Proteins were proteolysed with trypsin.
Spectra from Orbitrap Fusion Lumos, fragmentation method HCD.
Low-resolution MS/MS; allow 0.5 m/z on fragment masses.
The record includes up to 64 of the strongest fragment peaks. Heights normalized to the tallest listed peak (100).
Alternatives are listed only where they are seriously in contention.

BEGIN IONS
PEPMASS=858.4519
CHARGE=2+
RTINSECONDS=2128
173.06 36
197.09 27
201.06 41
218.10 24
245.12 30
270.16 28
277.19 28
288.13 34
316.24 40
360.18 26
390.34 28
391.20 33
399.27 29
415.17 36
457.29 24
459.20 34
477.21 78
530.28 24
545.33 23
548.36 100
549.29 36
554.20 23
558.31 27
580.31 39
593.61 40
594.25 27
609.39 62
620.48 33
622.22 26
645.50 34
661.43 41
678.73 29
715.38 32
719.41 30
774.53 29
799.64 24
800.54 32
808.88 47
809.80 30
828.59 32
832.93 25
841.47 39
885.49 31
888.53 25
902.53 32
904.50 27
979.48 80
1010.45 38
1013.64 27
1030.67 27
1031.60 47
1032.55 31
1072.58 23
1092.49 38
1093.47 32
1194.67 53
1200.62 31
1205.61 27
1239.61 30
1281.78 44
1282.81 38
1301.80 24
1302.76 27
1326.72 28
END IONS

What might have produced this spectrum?
VPFATQDEINAAVAAAK
Assignment confidence: 99%

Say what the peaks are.
808.88 -> y16²⁺, 316.24 -> a3, 415.17 -> b4, 459.20 -> y5, 828.59 -> y9, 715.38 -> y8, 1200.62 -> y12, 1239.61 -> b12-H2O, 197.09 -> b2, 360.18 -> y4, 888.53 -> b8, 1301.80 -> y13, 218.10 -> y2, 530.28 -> y6, 1072.58 -> y11